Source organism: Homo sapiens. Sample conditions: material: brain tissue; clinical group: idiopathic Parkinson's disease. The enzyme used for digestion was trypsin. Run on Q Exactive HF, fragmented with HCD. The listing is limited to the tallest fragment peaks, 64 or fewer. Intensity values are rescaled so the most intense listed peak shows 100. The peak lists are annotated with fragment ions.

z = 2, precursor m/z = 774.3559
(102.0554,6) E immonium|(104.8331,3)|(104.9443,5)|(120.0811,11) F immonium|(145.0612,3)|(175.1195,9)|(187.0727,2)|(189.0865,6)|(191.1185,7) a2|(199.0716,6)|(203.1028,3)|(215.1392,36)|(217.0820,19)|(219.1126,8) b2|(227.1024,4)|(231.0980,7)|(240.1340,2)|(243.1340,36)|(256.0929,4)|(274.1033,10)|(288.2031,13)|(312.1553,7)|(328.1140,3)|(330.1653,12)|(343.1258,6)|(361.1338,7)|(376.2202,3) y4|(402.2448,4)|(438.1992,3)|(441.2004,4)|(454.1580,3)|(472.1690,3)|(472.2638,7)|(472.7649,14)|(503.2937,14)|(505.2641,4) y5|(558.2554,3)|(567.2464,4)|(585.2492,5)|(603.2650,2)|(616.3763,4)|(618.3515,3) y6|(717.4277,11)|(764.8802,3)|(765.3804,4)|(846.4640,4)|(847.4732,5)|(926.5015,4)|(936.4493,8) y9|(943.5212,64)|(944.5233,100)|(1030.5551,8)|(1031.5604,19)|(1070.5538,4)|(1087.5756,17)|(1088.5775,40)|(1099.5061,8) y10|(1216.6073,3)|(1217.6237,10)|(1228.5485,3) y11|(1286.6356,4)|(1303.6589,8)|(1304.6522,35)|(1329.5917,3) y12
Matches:
1. FATEYCNTIEGTAK [likely, 80%]
2. other [long shot, 20%]
Measured neutral mass: 1546.697 Da